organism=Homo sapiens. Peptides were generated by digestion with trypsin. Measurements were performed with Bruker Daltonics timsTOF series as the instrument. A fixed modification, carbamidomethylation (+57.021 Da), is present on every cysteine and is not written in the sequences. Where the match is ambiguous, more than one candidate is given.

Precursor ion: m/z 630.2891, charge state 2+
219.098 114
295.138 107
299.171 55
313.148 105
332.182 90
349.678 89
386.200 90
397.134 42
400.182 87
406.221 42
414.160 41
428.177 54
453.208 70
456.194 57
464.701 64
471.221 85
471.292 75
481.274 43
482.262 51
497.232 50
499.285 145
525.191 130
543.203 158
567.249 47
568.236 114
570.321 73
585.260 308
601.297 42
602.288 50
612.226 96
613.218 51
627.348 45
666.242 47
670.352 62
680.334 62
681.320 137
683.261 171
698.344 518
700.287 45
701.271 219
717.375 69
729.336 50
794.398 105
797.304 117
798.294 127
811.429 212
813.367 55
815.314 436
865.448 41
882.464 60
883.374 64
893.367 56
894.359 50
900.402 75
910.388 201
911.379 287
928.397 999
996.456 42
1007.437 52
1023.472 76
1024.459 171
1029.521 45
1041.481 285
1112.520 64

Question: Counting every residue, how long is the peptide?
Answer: Peptide length = 12 residues.

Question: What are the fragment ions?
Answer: 219.098 is y2 +AE; 332.182 is y3 +L; 717.375 is y7; 1029.521 is y10 +PSQ; 543.203 is b5; 701.271 is b7 +SA; 815.314 is b8 +N; 928.397 is b9 +L; 1041.481 is b10 +L; 1112.520 is b11 +A; 397.134 is b4-H2O; 525.191 is b5-H2O; 612.226 is b6-H2O; 683.261 is b7-H2O; 797.304 is b8-H2O; 798.294 is b8-NH3; 910.388 is b9-H2O; 911.379 is b9-NH3; 1023.472 is b10-H2O; 1024.459 is b10-NH3; 900.402 is a9; 295.138 is PSQ-H2O internal; 299.171 is ANL internal; 313.148 is PSQ internal; 386.200 is SANL internal; 400.182 is PSQS internal; 428.177 is DPSQ internal; 471.221 is PSQSA internal; 585.260 is PSQSAN internal

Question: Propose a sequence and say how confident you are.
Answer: DDPSQSANLLAE (confidence 99%)